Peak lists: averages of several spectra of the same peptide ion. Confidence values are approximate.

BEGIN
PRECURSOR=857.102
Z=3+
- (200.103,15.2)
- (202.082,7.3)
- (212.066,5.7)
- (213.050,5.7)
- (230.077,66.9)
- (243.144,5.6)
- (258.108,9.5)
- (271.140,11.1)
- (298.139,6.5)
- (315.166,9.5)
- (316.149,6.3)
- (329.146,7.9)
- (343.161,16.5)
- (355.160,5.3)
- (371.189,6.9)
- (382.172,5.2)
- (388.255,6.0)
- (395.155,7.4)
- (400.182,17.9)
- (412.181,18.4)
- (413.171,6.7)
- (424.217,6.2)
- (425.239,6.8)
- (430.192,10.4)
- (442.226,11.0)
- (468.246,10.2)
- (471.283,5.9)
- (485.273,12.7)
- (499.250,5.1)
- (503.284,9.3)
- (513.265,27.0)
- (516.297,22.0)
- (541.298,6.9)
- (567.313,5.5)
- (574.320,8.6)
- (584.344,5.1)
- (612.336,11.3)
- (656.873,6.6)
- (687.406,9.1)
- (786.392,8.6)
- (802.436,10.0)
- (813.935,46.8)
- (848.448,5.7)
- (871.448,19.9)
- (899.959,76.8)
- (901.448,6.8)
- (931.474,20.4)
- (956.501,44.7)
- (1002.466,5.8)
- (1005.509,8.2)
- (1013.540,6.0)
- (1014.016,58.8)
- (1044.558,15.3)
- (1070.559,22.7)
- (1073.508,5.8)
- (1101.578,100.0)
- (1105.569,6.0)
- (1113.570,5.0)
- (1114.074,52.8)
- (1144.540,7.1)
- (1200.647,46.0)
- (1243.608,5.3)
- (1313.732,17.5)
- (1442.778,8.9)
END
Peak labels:
516.297: y4
656.873: y11^2
813.935: y14^2
871.448: y15^2
899.959: y16^2
956.501: y17^2
1014.016: y18^2
1070.559: y19^2
1114.074: y20^2
230.077: b2
343.161: b3
430.192: b4
1005.509: y18-NH3^2
1105.569: y20-NH3^2
212.066: b2-H2O
213.050: b2-NH3
412.181: b4-H2O
413.171: b4-NH3
202.082: a2
315.166: a3
298.139: internal SLD-H2O
316.149: internal SLD
371.189: internal AEAV
400.182: internal LGN(+0.98)N
Suggested sequence: DNISLDLGN(+0.98)NAEAVILREDMLPR
Reliability: 0.85
Could also be: none close
Formula: C108H181N31O39S
Monoisotopic mass: 2568.2854 Da
Intensity explained: 53%
Bonds covered: 10 of 22
Species: Escherichia coli
Residues the ladder does not order: D1-N2, N10-E12, A13-D19, M20-R23

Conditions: Biological source: Escherichia coli. Frag. method: HCD.